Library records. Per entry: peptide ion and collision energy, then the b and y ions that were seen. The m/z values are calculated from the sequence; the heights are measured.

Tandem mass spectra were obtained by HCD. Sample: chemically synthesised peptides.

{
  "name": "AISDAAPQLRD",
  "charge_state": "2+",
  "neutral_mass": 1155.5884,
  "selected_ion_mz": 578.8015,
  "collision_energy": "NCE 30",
  "msms": [[185.128,12.1,"b2+"],[272.160,3.3,"b3+"],[290.146,8.8,"y2+"],[314.674,6.6,"y5++"],[350.193,2.2,"y6++"],[387.187,7.7,"b4+"],[403.230,4.4,"y3+"],[458.225,6.6,"b5+"],[529.262,5.5,"b6+"],[531.289,3.3,"y4+"],[628.341,100.0,"y5+"],[699.378,54.9,"y6+"],[770.416,6.6,"y7+"],[885.442,4.4,"y8+"],[972.474,19.8,"y9+"],[1085.559,1.1,"y10+"]]
}

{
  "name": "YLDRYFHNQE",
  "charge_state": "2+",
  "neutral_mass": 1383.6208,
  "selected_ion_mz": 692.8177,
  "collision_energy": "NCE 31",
  "msms": [[148.060,2.5,"y1+"],[276.119,12.5,"y2+"],[277.155,5.0,"b2+"],[390.162,20.0,"y3+"],[497.230,10.0,"y7++"],[498.240,50.0,"b7++"],[527.221,25.0,"y4+"],[548.283,12.5,"b4+"],[555.262,100.0,"b8++"],[611.286,17.5,"y9++"],[619.291,67.5,"b9++"],[711.346,12.5,"b5+"],[858.414,52.5,"b6+"],[995.473,82.5,"b7+"],[1108.481,7.5,"y8+"],[1109.516,27.5,"b8+"]]
}

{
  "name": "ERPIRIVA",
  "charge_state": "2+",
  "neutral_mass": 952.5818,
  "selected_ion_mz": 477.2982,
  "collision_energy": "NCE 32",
  "msms": [[189.123,6.0,"y2+"],[286.151,25.0,"b2+"],[326.698,27.0,"b5++"],[334.726,12.0,"y6++"],[383.240,11.0,"b6++"],[412.777,87.0,"y7++"],[432.774,16.0,"b7++"],[458.309,5.0,"y4+"],[496.288,3.0,"b4+"],[571.393,4.0,"y5+"],[668.445,100.0,"y6+"]]
}